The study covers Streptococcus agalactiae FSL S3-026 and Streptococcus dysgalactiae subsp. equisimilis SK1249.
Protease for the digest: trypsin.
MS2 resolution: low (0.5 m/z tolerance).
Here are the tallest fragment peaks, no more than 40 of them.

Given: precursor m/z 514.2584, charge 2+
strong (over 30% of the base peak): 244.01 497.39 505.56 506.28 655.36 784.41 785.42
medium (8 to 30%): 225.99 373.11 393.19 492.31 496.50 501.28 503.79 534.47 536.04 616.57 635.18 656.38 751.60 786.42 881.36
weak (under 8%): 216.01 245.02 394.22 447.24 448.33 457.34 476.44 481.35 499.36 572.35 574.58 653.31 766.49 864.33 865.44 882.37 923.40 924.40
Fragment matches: [(393.19, "y3"), (492.31, "y4"), (655.36, "y5"), (784.41, "y6"), (457.34, "y7^2"), (244.01, "b2"), (373.11, "b3"), (536.04, "b4"), (635.18, "b5"), (881.36, "b7"), (766.49, "y6-H2O"), (225.99, "b2-H2O"), (864.33, "b7-NH3"), (216.01, "a2"), (505.56, "parent-H2O^2"), (394.22, "y3 13C"), (656.38, "y5 13C"), (785.42, "y6 13C"), (865.44, "b7-NH3 13C"), (882.37, "b7 13C")]
Candidates: {"NEEYVFVK": "very strong, 99%"}
Molecular formula: C48H70N10O15
Monoisotopic mass: 1026.5022 Da
Precursor error: +0.0 ppm
Intensity explained: 65%
Backbone bonds with an ion: 6 of 7
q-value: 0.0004
Order not shown by the fragments: F6-V7